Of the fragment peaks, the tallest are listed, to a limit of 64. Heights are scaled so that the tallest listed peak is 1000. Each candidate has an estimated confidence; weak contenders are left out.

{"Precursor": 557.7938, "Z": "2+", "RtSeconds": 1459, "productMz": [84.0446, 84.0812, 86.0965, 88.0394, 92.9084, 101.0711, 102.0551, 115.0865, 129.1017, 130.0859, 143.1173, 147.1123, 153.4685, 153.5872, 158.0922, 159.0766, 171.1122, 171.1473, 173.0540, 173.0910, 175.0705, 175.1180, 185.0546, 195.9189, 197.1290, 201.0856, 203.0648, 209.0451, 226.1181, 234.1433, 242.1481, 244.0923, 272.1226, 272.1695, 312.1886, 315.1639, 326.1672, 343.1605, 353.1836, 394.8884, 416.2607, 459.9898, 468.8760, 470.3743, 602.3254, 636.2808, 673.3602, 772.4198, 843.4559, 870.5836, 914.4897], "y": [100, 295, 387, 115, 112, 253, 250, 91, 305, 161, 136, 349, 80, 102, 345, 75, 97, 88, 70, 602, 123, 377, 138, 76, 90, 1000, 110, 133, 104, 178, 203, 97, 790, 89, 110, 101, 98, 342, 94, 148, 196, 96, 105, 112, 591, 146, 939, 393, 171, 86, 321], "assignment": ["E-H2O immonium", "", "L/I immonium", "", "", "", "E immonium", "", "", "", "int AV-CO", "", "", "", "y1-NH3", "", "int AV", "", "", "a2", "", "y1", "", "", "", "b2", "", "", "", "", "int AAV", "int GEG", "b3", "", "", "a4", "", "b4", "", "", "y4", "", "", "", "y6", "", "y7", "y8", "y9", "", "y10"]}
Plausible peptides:
- AEAAVAGEGIAR (firm, 99%)
PTMs: none | Theoretical neutral mass: 1113.5778 Da | Precursor error: -4.3 ppm | Matched intensity: 64% | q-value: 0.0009 | Observed mass: 1113.573 Da | Stretches of unproven order: A1-E2, G7-E8, G9-A11

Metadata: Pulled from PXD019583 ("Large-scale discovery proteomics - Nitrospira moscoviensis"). The specimen is from Nitrospira moscoviensis. Recorded for this sample: run type: fraction series; strain: M-1; genome: NZ_CP011801.1; material: cells; medium: NOB mineral salts medium with nitrite; setting: membrane bioreactor, steady state; extract: soluble protein fraction, high pH reversed-phase fractionated; fraction: high pH fraction 1. The protein sample was treated with trypsin for digestion. Measured on Q Exactive.